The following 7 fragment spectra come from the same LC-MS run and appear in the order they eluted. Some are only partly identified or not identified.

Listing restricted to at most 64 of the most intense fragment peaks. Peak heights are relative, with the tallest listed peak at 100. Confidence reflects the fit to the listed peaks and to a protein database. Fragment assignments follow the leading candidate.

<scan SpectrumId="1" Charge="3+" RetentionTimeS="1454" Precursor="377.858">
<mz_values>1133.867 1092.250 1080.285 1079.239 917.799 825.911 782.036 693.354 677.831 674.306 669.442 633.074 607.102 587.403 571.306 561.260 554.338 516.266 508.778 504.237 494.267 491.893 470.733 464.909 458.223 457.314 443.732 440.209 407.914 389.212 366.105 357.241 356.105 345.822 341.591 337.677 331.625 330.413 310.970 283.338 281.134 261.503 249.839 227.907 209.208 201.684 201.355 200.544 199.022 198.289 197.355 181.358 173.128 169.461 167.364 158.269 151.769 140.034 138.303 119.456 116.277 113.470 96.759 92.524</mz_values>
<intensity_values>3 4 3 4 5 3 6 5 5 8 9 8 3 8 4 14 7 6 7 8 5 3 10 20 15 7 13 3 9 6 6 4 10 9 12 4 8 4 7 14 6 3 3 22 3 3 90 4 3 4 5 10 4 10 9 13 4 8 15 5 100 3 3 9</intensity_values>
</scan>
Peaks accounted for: y4 = 389.212, y5 = 504.237, y6 = 561.260, y6²⁺ = 281.134, y7²⁺ = 337.677, b5 = 458.223, b6 = 571.306, b5-H2O = 440.209, a2 = 173.128
Match: SLQ[Deamidated]GALGDANGK
Conf.: about even, 45%
Could also be: nothing close

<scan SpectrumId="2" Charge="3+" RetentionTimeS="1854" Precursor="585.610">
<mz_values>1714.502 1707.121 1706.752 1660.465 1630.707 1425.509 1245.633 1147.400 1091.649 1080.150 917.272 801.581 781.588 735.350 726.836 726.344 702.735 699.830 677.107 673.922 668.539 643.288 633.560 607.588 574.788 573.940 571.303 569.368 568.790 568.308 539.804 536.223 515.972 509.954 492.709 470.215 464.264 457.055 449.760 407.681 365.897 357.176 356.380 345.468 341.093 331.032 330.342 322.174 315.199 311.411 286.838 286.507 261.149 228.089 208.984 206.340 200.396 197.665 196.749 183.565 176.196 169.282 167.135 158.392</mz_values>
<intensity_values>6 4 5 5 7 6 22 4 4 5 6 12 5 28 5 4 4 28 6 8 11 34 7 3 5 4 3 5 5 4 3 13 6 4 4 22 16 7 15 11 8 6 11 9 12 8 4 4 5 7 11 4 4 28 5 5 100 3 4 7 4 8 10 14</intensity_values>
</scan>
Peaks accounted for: y9²⁺ = 492.709, y10²⁺ = 536.223, y12²⁺ = 643.288, y13²⁺ = 699.830, y14²⁺ = 735.350, b4 = 357.176, b6 = 571.303, y14-H2O²⁺ = 726.344, y14-NH3²⁺ = 726.836
Match: DGLALTLSN[Deamidated]DVHGNDGR
Conf.: less likely, 35%
Could also be: DGLALTLSNDVHGN[Deamidated]DGR, less likely, 25%
Too few site-determining ions to place the modification firmly.

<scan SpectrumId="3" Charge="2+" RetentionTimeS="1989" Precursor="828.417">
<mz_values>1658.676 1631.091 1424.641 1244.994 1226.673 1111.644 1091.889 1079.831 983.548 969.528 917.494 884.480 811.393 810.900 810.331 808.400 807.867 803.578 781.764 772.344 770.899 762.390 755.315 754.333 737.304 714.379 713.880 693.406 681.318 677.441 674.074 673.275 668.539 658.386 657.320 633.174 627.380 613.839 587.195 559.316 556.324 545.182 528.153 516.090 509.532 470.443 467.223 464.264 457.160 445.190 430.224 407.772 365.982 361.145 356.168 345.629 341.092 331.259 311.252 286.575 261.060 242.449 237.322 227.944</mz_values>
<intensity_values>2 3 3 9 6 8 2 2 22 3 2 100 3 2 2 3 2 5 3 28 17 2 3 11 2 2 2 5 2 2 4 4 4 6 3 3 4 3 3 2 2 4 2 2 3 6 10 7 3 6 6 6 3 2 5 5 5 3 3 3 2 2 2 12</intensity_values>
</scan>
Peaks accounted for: y5 = 559.316, y6 = 658.386, y8 = 884.480, y9 = 983.548, y10 = 1111.644, y10²⁺ = 556.324, y11 = 1226.673, y11²⁺ = 613.839, y13²⁺ = 713.880, y14²⁺ = 770.899, b5 = 545.182, b6 = 673.275, b7 = 772.344, y14-NH3²⁺ = 762.390, b5-NH3 = 528.153, b7-H2O = 754.333, b7-NH3 = 755.315, y13²⁺+i = 714.379
Match: N[Deamidated]NAEDKVPEVEAALR
Conf.: highly likely, 90%
Could also be: NN[Deamidated]AEDKVPEVEAALR, less likely, 5%
Too few site-determining ions to place the modification firmly.
Formula: C69H114N20O27 | Cleavages seen: 8 of 14 | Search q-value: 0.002 | Protein: 27 kDa glycoprotein (Q8T113)

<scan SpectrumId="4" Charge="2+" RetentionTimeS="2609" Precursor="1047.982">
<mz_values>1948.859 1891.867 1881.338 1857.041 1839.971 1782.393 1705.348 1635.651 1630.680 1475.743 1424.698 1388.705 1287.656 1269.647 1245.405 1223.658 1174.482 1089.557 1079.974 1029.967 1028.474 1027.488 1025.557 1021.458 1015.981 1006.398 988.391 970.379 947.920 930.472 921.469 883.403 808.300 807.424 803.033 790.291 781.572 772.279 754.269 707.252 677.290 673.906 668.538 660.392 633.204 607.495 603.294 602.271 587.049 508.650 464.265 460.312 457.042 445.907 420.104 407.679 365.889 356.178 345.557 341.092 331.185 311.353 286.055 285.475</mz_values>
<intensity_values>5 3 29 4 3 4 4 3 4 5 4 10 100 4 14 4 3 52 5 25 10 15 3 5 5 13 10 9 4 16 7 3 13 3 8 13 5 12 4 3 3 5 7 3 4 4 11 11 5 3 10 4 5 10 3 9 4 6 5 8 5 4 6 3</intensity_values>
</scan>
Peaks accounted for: y4 = 460.312, y6 = 660.392, y7 = 807.424, y8 = 921.469, y10 = 1089.557, y12 = 1287.656, y13 = 1388.705, y14 = 1475.743, y16²⁺ = 883.403, y17²⁺ = 947.920, b6 = 707.252, b7 = 808.300, b9 = 1006.398, b11 = 1174.482, b15 = 1635.651, b18 = 1948.859, y10-CH4SO = 1025.557, y12-CH4SO = 1223.658, y12-H2O = 1269.647, b7-H2O = 790.291, b9-H2O = 988.391, parent-CH4SO²⁺ = 1015.981, internal EEC[+58.0055] = 420.104
Match: SLEEC[+58.0055]STPTPANM[+15.9949]AESLIK
Conf.: highly likely, 90%
Could also be: nothing close
Protein: 27 kDa glycoprotein (Q8T113)

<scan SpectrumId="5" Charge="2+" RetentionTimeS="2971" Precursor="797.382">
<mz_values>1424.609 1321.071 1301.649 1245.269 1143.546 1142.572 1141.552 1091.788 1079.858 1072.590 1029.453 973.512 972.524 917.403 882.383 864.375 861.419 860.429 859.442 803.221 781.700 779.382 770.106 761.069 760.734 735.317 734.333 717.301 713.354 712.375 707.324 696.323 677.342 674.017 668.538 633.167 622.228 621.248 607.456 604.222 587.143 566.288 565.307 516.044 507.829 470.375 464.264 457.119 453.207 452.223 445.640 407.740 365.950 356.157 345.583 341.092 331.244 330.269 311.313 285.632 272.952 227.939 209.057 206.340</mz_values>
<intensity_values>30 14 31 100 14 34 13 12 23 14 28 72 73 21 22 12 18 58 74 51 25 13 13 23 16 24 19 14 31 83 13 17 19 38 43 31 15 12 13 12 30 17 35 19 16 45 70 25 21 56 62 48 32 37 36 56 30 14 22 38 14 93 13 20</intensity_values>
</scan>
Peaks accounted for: y3 = 452.223, y4 = 565.307, y5 = 712.375, y6 = 859.442, y7 = 972.524, y10 = 1301.649, b5 = 622.228, b6 = 735.317, b7 = 882.383, b8 = 1029.453, b5-H2O = 604.222, b6-H2O = 717.301, b7-H2O = 864.375, a6 = 707.324
Match: YEN[Deamidated]DVLFFIYNR
Conf.: more likely than not, 75%
Could also be: nothing close

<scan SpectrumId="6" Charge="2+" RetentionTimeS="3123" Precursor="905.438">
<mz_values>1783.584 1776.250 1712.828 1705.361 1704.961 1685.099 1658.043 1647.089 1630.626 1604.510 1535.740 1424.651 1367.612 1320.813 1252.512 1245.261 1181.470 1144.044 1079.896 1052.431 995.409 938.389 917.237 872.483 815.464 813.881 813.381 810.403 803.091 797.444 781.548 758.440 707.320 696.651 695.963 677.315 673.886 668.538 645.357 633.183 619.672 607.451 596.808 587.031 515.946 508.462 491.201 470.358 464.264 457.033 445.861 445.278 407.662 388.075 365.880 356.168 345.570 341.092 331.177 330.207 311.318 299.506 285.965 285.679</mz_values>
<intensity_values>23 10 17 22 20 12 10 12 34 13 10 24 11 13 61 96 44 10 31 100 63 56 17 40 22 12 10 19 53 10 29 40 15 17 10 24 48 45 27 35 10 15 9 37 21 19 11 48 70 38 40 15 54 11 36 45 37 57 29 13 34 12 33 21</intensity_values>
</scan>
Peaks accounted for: y7 = 938.389, y8 = 995.409, y9 = 1052.431, y10 = 1181.470, y11 = 1252.512, y14²⁺ = 813.381, b4 = 445.278, b7 = 758.440, b8 = 815.464, b9 = 872.483, b8-H2O = 797.444, y14²⁺+i = 813.881
Match: IALFIAEGGPEC[+58.0055]FQQ[+0.9840]K
Conf.: about even, 45%
Could also be: IALFIAEGGPEC[+58.0055]FQ[+0.9840]QK, about even, 40%
Too few site-determining ions to place the modification firmly.
Protein: 27 kDa glycoprotein (Q8T113)

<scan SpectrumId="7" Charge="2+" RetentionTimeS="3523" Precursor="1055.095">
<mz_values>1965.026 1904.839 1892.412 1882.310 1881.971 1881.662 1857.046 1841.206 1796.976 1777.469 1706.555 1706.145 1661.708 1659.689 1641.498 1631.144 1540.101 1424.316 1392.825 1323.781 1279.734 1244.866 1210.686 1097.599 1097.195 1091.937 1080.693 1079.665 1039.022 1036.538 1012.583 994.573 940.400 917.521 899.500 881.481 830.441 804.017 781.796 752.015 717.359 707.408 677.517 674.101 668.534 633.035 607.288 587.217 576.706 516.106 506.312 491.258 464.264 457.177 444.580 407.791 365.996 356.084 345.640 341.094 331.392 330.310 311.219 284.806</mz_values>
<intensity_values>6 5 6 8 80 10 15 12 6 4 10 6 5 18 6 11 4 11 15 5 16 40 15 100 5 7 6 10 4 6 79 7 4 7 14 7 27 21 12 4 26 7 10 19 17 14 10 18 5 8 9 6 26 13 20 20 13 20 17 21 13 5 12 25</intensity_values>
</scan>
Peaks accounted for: y6 = 717.359, y7 = 830.441, y10 = 1097.599, y11 = 1210.686, b10 = 899.500, b11 = 1012.583, b14 = 1279.734, b15 = 1392.825, b11-H2O = 994.573
Match: GMAALALTGLLPAVLPNVC[+58.0055]VK
Conf.: more likely than not, 75%
Could also be: nothing close

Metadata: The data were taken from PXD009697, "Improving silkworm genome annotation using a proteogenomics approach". Organism(s): Bombyx mori. Proteogenomic reannotation of the silkworm genome using about 9.8 million mass spectra pooled from earlier proteomics analyses of many silkworm tissues (silk glands, gonads, head, brain, endocrine glands, hemolymph, fat body, embryo) of domestic silkworm and posterior silk gland of wild silkworm. Spectra were searched to find new genes, splice variants and corrected gene models. Peptides were generated by digestion with trypsin. Analysis was carried out on LTQ Orbitrap.